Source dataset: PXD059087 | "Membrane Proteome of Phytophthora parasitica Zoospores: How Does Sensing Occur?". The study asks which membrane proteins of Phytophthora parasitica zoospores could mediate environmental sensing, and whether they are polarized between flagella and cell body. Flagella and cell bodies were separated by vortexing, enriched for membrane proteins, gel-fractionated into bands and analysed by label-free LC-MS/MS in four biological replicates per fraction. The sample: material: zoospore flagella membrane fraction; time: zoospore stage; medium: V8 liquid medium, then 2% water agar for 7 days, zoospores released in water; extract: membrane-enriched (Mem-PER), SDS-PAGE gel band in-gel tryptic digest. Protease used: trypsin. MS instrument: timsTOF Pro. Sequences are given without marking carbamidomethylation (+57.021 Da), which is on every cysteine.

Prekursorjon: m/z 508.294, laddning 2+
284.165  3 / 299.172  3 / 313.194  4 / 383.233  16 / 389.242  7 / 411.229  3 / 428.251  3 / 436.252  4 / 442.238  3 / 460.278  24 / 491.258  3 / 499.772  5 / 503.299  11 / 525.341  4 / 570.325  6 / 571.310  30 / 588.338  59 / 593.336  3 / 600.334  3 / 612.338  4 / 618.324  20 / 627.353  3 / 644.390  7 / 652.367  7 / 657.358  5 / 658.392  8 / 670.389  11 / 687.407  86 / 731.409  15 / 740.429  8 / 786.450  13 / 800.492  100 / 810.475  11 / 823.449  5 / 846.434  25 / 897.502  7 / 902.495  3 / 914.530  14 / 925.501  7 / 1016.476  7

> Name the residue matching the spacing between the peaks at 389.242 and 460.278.
They sit 71.036 apart, and that matches alanine (A) (residue mass 71.037).

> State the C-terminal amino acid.
The residue is lysine (K).

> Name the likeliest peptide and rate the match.
TNLVQALEK
Match confidence: 99%
Also possible: none in contention

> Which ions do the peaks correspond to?
299.17 is internal-VQA; 389.24 is y3; 411.23 is b4-NH3; 428.25 is b4; 460.28 is y4; 570.33 is y5-H2O; 571.31 is y5-NH3; 588.34 is y5; 627.35 is b6; 687.41 is y6; 740.43 is b7; 800.49 is y7; 897.50 is y8-NH3; 914.53 is y8

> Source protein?
Vacuolar-sorting receptor 1 (AM587_10015317, A0A0W8C7W3), residues 522 to 530; number of other genes with the same peptide: 3.

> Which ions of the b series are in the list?
b4, b6 and b7.